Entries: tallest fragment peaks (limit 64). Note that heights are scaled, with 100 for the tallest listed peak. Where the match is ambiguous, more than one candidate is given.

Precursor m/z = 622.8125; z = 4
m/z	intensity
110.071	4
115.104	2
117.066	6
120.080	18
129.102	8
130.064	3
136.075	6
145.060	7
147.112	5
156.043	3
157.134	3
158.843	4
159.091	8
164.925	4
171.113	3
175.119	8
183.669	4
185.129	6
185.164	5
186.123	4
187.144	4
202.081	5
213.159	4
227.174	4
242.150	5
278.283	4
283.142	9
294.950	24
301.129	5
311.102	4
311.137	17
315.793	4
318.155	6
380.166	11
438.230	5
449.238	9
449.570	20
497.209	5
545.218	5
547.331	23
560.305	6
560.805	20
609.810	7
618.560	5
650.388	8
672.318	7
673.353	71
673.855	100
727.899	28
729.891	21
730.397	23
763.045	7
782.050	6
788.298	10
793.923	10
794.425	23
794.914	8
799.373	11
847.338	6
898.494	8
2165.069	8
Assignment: NSENVDELQLPEGFRPDFRPK with an M+1 precursor
Conf.: 90%
Monoisotopic mass: 2486.2190 Da
Share of listed intensity explained: 56%
Bond coverage: 8 of 20
Organism: Homo sapiens
Measured neutral mass: 2487.221 Da (M+1 peak)
Peak assignments: y1 (147.112); y4 (547.331); y9++ (560.305); y11++ (673.353); y11+++ (449.238); y12++ (729.891); y13++ (793.923); b2 (202.081); b7 (788.298); y1-H2O (129.102); y7-NH3 (898.494); Imm-F (120.080); y11+++ M+1 (449.570); y9++ M+1 (560.805); y11++ M+1 (673.855); y12++ M+1 (730.397); y13++ M+1 (794.425)

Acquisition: The origin of the sample is Homo sapiens. The proteins underwent trypsin digestion. Spectra were acquired by HCD fragmentation.